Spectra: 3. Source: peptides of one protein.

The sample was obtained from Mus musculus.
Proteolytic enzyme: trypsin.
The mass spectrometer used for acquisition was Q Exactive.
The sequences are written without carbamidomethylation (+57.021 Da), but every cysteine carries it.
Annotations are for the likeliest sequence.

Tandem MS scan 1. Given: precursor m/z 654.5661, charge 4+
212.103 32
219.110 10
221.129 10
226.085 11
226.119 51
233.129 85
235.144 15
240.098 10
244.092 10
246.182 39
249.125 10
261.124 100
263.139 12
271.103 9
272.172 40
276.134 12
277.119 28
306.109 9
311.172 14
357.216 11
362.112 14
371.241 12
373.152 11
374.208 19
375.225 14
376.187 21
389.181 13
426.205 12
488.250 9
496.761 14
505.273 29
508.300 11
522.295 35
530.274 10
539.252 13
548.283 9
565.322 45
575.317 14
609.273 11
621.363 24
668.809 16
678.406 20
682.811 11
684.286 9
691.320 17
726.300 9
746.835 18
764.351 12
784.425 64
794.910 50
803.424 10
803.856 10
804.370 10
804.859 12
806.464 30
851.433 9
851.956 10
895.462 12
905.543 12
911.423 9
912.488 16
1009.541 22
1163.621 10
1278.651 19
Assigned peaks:
- y2, 246.182
- y3-H2O, 357.216
- b4, 362.112
- y3, 375.225
- int. VFE, 376.187
- int. PQY, 389.181
- int. PQYV, 488.250
- y8-NH3++, 496.761
- y8++, 505.273
- y4, 522.295
- int. YVFE, 539.252
- b11++, 609.273
- y5, 621.363
- b12++, 682.811
- b7, 726.300
- b13++, 746.835
- y6, 784.425
- b14++, 803.856
- y7-NH3, 895.462
- y7, 912.488
- y8, 1009.541
Match: SGGCINHKDTFFQNPQYVFEVK [99%]

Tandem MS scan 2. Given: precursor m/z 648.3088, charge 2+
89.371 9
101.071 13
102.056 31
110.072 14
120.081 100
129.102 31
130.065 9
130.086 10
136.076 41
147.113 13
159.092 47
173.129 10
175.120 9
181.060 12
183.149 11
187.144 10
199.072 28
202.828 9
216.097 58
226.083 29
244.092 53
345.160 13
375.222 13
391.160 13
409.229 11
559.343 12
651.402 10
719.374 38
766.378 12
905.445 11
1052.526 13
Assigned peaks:
- Imm-E, 102.056
- Imm-F, 120.081
- y1-H2O, 129.102
- y1-NH3, 130.086
- y1, 147.113
- Imm-W, 159.092
- a2, 216.097
- b2-H2O, 226.083
- b2, 244.092
- int. CAL, 345.160
- y3, 375.222
- b3, 391.160
- y5, 559.343
- y6, 719.374
- y7, 905.445
- y8, 1052.526
Match: NEFWCALVEK [99%]

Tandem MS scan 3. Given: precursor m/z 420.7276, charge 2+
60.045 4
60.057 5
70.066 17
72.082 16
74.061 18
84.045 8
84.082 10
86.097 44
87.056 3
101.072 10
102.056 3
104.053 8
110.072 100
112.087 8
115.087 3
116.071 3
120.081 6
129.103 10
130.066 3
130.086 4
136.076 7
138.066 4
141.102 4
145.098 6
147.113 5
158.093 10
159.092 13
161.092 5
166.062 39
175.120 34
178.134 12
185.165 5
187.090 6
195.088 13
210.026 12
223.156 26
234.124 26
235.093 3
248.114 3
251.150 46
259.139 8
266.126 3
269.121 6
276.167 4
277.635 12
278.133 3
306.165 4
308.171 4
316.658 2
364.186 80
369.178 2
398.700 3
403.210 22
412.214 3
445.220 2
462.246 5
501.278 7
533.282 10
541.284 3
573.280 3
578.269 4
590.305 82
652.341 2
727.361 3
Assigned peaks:
- Imm-T, 74.061
- Imm-L/I, 86.097
- Imm-H, 110.072
- Imm-R-NH3, 112.087
- y1-NH3, 158.093
- Imm-W, 159.092
- y1, 175.120
- int. HG, 195.088
- a2, 223.156
- b2, 251.150
- y2-NH3, 259.139
- int. HGA, 266.126
- y2, 276.167
- b3, 308.171
- y6++, 364.186
- precursor-NH3++, 412.214
- y3-NH3, 445.220
- y3, 462.246
- y4, 533.282
- y5-NH3, 573.280
- y5, 590.305
- y6, 727.361
Match: LHGAWTR [99%]

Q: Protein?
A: Calpain-5 (Capn5, O08688).

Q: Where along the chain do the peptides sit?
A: NEFWCALVEK (156-165), LHGAWTR (359-365), SGGCINHKDTFFQNPQYVFEVK (374-395).

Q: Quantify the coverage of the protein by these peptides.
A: Coverage = 39/640 residues = 6%.